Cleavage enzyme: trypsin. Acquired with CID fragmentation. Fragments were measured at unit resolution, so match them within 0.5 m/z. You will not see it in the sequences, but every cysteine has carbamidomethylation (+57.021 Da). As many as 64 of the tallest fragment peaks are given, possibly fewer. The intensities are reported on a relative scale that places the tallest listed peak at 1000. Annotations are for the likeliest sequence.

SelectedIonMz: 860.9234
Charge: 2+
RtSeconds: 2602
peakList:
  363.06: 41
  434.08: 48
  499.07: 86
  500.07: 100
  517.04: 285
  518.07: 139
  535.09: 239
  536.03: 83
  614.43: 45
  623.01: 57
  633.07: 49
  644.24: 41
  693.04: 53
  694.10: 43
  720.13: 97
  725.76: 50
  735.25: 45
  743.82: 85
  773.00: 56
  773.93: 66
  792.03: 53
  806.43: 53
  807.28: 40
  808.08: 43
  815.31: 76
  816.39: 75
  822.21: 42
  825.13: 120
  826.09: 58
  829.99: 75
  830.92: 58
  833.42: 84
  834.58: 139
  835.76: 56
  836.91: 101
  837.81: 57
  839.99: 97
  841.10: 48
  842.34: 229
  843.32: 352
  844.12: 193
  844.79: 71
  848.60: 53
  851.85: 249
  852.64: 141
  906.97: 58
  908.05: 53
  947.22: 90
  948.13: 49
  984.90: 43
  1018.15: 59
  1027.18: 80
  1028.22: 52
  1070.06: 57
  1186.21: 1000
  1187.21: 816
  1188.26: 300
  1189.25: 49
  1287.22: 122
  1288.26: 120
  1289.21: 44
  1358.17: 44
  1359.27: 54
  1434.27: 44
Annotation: y5 = 633.07, y6 +S = 720.13, y7 +L = 833.42, y8 +N = 947.22, y11 +PAA = 1186.21, y12 +T = 1287.22, y12(2+) = 644.24, y14(2+) +QA = 743.82, b3 +FSQ = 363.06, b4 +A = 434.08, b5 +T = 535.09, y7-H2O = 815.31, b5-H2O = 517.04, p-H2O(2+) = 851.85, b5 13C = 536.03, y8 13C = 948.13, y11 13C = 1187.21, y12 13C = 1288.26
Peptide matches:
- FSQATPAANLSEEDLK: 95%
PTMs: none
Explained intensity: 48%
Bond coverage: 8 of 15
Order not fixed by the main ion series: F1-S2, P6-A8, E12-K16